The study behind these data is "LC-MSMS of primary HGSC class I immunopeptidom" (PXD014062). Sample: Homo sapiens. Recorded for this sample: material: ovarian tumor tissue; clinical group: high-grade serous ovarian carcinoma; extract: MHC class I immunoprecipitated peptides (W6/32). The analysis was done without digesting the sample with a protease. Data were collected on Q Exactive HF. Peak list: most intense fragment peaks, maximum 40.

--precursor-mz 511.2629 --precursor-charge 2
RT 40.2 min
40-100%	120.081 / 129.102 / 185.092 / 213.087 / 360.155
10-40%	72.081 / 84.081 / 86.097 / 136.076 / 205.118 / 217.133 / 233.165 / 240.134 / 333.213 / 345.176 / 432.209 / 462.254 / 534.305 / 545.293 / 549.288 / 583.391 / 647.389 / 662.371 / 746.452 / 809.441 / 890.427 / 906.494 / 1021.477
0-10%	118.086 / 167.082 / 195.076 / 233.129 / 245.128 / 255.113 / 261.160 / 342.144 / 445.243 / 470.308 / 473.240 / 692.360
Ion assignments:
118.086: y1
205.118: y2
333.213: y3
462.254: y4
549.288: y5
662.371: y6
809.441: y7
906.494: y8
213.087: b2
360.155: b3
473.240: b4
195.076: b2-H2O
342.144: b3-H2O
185.092: a2
445.243: a4
217.133: PF-CO internal
233.165: FL-CO internal
245.128: PF internal
261.160: FL internal
345.176: SEK internal
432.209: SEKS internal
72.081: immonium V
84.081: immonium K-NH3
86.097: immonium L/I
120.081: immonium F
Best candidate: DPFLSEKSV (confidence 99%)
PTMs: none | Calculated monoisotopic mass: 1020.5128 Da | Intensity explained: 67% | Bond coverage: 8 of 8 | Protein match: Cyclic AMP-responsive element-binding protein 3-like protein 2 (CREB3L2, Q70SY1) | Location: 54-62 | Organism: Homo sapiens | Measured neutral mass: 1020.511 Da | Stretches of unproven order: none